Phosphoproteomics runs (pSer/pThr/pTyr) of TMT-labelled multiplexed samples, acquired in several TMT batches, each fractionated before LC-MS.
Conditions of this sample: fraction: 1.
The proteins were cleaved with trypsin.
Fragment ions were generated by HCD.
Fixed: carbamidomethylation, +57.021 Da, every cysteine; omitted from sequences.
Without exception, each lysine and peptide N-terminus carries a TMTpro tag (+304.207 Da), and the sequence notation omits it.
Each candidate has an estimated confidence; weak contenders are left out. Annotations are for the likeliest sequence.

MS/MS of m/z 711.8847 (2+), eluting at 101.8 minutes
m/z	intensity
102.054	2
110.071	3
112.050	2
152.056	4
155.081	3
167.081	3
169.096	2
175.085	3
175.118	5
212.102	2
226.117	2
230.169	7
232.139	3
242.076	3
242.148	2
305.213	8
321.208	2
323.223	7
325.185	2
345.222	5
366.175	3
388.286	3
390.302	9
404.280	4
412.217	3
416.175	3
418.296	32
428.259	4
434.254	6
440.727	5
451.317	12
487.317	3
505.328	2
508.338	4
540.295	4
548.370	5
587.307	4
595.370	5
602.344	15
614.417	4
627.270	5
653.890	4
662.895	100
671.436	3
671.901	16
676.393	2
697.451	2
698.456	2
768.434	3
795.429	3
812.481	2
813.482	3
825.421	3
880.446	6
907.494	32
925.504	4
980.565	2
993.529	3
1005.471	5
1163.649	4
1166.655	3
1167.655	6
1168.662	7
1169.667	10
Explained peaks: 175.118: y1, 232.139: y2, 345.222: y3, 1005.471: y9, 418.296: b1, 614.417: b3, 671.436: b4, 428.259: y4-H3PO4, 907.494: y9-H3PO4, 980.565: b7-H3PO4, 390.302: a1, 662.895: parent-H3PO4++, 155.081: int(GP), 102.054: immonium E, 305.213: cleaved tag
Putative peptide: IPVGPET[Phospho]LGR [confident]
Modifications: phosphorylation on T7
Precursor mass error: -3.9 ppm
Cleavages seen: 6 of 9
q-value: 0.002
Stretches of unproven order: P2-V3, P5-T7